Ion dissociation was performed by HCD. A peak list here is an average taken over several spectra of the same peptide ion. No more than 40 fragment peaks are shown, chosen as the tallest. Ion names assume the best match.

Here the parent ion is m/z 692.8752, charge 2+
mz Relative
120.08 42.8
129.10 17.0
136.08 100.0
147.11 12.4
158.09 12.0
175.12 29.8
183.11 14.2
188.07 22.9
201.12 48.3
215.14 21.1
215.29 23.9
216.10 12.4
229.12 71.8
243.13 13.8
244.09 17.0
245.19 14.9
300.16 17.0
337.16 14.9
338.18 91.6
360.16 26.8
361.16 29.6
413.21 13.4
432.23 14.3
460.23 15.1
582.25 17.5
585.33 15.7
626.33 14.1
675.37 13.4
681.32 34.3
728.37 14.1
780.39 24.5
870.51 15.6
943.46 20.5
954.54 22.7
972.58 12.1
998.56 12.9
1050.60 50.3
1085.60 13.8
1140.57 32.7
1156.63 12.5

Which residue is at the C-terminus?
Leucine or isoleucine (L/I)

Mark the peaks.
229.12  b2
201.12  a2
1140.57  b11
300.16  b3
870.51  y8
245.19  y2
728.37  b7
1085.60  y10
413.21  int(PSID)
998.56  y9
1156.63  y11

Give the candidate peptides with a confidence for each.
IDASQGRPSIDLL (confidence 99%)